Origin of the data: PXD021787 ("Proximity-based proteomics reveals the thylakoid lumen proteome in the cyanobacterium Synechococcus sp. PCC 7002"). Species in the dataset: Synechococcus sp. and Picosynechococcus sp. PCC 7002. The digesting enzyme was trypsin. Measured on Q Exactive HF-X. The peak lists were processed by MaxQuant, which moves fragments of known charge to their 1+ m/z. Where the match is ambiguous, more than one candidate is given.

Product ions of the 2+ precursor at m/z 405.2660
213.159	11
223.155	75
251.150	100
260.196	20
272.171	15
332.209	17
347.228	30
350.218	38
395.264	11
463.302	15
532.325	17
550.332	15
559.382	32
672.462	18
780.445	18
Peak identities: 251.150 b2, 223.155 a2, 350.218 b3, 559.382 y5, 347.228 y3, 260.196 y2, 672.462 y6, 532.325 b5-H2O, 332.209 b6++, 463.302 b4, 550.332 b5, 213.159 int. LV
Candidate: HLVISLK - 0.99
Mods: none
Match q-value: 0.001